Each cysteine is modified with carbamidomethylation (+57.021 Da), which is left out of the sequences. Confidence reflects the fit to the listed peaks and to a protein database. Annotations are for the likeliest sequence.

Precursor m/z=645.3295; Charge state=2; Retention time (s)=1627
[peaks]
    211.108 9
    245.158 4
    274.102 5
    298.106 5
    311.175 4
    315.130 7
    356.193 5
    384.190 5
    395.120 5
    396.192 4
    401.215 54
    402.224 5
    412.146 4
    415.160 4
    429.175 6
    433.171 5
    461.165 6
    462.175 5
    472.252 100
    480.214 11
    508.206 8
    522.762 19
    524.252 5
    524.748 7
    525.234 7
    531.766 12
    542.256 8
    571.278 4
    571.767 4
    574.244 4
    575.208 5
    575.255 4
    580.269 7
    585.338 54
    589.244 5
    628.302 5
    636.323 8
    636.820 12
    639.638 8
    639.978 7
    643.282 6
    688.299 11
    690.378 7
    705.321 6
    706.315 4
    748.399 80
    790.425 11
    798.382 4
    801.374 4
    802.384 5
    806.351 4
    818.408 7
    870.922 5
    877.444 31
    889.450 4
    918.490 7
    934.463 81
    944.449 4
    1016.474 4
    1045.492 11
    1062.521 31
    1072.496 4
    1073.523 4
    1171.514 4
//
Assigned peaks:
401.215	y3
472.252	y4
585.338	y5
748.399	y6
877.444	y7
934.463	y8
1062.521	y9
531.766	y9(2+)
356.193	b3
542.256	b5
705.321	b6
818.408	b7
889.450	b8
384.190	y3-NH3
1045.492	y9-NH3
522.762	y9-H2O(2+)
580.269	y10-NH3(2+)
211.108	b2-NH3
396.192	b4-NH3
524.252	b5-H2O
525.234	b5-NH3
688.299	b6-NH3
801.374	b7-NH3
636.323	prec-H2O(2+)
636.820	prec-NH3(2+)
315.130	internal QGE
429.175	internal NQGE
Rank 1: LNQGEYIAPER
How sure: confident, 99%
PTMs: none
Chemical formula: C56H88N16O19
Calculated monoisotopic mass: 1288.6412 Da
Precursor mass error: +2.5 ppm
Share of listed intensity explained: 75%
Bond coverage: 7 of 10
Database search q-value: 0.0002
Neutral mass: 1288.644 Da
Order not fixed by the main ion series: L1-N2, P9-R11

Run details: The sample under study is from Adineta vaga. Experimental condition: material: whole animal soluble protein extract. The digest was prepared with trypsin. What were the spectra measured on? timsTOF Pro.